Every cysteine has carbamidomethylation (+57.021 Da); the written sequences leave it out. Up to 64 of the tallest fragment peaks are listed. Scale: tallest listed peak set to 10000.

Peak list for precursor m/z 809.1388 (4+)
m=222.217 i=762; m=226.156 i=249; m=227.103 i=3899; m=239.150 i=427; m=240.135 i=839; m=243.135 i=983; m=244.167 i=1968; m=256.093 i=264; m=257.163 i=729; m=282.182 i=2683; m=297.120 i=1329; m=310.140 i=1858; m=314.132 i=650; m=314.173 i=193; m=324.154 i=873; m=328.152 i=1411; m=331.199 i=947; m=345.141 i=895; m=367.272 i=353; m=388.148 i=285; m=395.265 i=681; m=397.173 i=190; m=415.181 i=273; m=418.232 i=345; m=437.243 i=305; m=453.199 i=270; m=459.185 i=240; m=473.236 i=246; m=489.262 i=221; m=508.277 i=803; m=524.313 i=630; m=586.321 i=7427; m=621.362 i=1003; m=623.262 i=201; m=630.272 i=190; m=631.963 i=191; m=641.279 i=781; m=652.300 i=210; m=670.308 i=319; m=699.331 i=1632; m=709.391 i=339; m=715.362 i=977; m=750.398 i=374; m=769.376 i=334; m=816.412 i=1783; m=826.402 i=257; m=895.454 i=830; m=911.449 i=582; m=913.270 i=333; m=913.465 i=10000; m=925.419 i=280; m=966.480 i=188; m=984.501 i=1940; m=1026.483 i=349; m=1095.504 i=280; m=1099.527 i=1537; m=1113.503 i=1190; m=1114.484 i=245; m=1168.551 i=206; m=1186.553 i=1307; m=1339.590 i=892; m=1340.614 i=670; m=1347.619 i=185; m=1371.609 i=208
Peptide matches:
- SEQKPEPETSPEPLALEGQSDAPTEPASSPK	99%
Modifications: none
Chemical formula: C137H217N35O55
Monoisotopic mass: 3232.5259 Da
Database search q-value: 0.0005
Source protein: BTB domain-containing protein (SMACR_07310, A0A8S8ZHR1)
Residues: 943-973
Species: Sordaria macrospora
Residues the ladder does not order: S1-Q3, P5-E6, P7-E8, P11-E12, P13-Q19, P30-K31
Peak labels:
244.167	y_2 +PK
331.199	y_3 +S
418.232	y_4 +S
489.262	y_5 +A
586.321	y_6 +P
715.362	y_7 +E
816.412	y_8 +T
913.465	y_9 +P
984.501	y_10 +A
1099.527	y_11 +D
1186.553	y_12 +S
345.141	b_3 +SEQ
473.236	b_4 +K
699.331	b_6 +PE
925.419	b_8 +PE
1026.483	b_9 +T
1113.503	b_10 +S
1339.590	b_12 +PE
670.308	b_12 2+
226.156	y_2-H2O
314.173	y_3-NH3
895.454	y_9-H2O
966.480	y_10-H2O
1168.551	y_12-H2O
1095.504	b_10-H2O
227.103	int(PE)
243.135	int(LE)
257.163	int(QK)
282.182	int(PLA)
310.140	int(PET-H2O)
324.154	int(PEP)
328.152	int(PET)
388.148	int(GQSD)
395.265	int(PLAL)
415.181	int(PETS)
437.243	int(PEPL)
453.199	int(PEPE)
508.277	int(PEPLA)
524.313	int(PLALE)
621.362	int(PEPLAL)
641.279	int(PEPETS)

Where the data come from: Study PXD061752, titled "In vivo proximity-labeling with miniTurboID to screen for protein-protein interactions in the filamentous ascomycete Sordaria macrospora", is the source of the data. The biological material was derived from Sordaria macrospora. Recorded for this sample: material: mycelium, biotin affinity-enriched proteins; medium: Biomalt maize medium. Peptides were generated by digestion with trypsin. Mass spectrometer: Q Exactive HF. Multiply charged fragments may be listed at their singly charged m/z, since the data were charge-deconvoluted.